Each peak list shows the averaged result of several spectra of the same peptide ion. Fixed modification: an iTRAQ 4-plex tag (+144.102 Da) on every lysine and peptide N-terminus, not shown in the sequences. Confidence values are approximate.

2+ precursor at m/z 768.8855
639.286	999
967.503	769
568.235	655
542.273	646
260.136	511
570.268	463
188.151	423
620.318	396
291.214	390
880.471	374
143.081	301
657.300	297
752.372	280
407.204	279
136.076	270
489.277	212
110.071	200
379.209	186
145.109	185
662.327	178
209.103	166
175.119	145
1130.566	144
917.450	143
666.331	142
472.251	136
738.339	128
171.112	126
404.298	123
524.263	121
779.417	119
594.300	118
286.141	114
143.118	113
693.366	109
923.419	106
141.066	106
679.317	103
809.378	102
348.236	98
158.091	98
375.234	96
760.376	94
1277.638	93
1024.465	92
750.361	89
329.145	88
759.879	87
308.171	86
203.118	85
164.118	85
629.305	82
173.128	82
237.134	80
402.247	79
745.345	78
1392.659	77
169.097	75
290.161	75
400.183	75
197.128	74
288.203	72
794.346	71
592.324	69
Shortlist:
* DFYSIFMNSIR, 99%
Monoisotopic mass: 1535.7564 Da
Backbone bonds with an ion: 9 of 10
Residues whose order the peaks leave open: I5-F6
Interpreted peaks:
* 136.076 = imm(Y)
* 145.109 = tag ion
* 158.091 = y1-17
* 175.119 = y1
* 260.136 = b1
* 288.203 = y2
* 375.234 = y3
* 379.209 = a2
* 407.204 = b2
* 472.251 = y4-17
* 489.277 = y4
* 542.273 = a3
* 570.268 = b3
* 620.318 = y5
* 629.305 = a4
* 639.286 = b4-18
* 657.300 = b4
* 750.361 = y6-17
* 752.372 = b5-18
* 759.879 = precursor-18^2
* 760.376 = precursor-17^2
* 880.471 = y7
* 917.450 = b6
* 967.503 = y8
* 1130.566 = y9
* 1277.638 = y10

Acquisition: Species sampled: Plasmodium falciparum. Fragmented by HCD.